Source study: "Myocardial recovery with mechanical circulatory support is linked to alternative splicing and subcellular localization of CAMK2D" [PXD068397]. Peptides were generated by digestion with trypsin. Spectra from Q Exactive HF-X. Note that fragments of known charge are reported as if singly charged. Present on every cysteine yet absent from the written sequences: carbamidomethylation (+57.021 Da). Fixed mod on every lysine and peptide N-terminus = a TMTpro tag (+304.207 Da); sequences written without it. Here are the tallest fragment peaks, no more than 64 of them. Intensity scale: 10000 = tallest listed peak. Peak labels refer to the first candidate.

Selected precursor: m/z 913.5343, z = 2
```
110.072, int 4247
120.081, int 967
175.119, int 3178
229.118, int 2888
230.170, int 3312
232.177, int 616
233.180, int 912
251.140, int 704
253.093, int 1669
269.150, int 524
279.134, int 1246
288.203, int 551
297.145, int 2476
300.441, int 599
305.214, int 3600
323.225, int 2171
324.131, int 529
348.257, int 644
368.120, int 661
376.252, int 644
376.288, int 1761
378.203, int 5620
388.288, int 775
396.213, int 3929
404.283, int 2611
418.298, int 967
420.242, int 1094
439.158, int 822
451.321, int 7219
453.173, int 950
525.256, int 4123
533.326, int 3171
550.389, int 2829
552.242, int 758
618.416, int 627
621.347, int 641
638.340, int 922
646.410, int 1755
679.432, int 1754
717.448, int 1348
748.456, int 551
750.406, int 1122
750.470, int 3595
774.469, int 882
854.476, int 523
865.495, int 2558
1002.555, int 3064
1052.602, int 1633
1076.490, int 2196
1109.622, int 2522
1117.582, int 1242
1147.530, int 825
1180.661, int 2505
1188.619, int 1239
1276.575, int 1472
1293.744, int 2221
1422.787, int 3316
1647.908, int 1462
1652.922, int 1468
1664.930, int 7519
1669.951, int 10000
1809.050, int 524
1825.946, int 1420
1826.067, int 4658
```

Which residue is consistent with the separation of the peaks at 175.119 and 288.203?
Observed 113.084, residue mass 113.084, matched to leucine or isoleucine (L/I).

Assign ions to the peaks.
y1 at 175.119, y2 at 288.203, y9 at 1052.602, y10 at 1109.622, y11 at 1180.661, y12 at 1293.744, y13 at 1422.787, b1 at 404.283, b2 at 533.326, b3 at 646.410, b4 at 717.448, b5 at 774.469, y5-NH3 at 621.347, a1 at 376.288, a3 at 618.416, precursor at 1826.067, imm H at 110.072, imm F at 120.081, tag ion at 305.214

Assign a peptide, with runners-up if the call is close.
VEIAGPGFINVHLR
Confidence: 99%

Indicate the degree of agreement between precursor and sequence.
+0.3 ppm, based on a calculated m/z of 913.5340.

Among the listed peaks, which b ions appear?
b1, b2, b3, b4 and b5.